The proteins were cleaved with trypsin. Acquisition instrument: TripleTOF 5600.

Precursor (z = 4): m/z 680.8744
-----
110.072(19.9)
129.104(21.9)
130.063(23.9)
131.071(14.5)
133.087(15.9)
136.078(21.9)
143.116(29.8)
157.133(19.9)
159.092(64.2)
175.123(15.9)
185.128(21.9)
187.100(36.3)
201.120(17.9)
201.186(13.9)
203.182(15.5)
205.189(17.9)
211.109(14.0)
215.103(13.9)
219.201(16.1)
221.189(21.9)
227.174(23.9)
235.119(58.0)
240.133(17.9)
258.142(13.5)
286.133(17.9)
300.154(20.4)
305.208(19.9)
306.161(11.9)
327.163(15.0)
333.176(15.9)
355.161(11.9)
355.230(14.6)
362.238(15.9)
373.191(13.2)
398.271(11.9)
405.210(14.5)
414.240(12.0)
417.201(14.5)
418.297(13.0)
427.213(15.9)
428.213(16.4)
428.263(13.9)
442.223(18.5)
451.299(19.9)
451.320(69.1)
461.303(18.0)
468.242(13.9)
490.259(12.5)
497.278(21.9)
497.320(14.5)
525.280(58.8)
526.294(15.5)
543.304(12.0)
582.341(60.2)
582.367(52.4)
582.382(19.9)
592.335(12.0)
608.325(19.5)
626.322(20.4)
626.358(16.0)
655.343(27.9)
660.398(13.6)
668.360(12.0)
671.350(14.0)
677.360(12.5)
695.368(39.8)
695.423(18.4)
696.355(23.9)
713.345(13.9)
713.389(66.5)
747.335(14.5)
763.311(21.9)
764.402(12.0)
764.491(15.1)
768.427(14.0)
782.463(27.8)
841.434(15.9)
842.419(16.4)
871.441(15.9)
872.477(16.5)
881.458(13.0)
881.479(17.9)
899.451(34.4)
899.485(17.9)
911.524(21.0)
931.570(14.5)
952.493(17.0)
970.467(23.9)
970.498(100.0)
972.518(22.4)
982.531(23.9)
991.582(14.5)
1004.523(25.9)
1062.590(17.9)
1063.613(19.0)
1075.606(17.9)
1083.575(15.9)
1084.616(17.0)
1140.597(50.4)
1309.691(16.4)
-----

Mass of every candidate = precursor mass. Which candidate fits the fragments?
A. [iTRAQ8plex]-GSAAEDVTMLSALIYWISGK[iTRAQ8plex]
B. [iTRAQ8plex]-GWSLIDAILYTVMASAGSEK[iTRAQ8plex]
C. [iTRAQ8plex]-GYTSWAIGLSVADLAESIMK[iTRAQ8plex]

Select C ([iTRAQ8plex]-GYTSWAIGLSVADLAESIMK[iTRAQ8plex]). b and y ions that find a matching peak: 2 for A, 2 for B and 10 for C.

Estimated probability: 0.99
Annotated peaks:
451.320 → y1
582.367 → y2
782.463 → y4
911.524 → y5
362.238 → b1
713.389 → b4
899.451 → b5
970.498 → b6
1083.575 → b7
1140.597 → b8
608.325 → b3-H2O
695.368 → b4-H2O
881.458 → b5-H2O
952.493 → b6-H2O
300.154 → int(ADL)
136.078 → imm Y
159.092 → imm W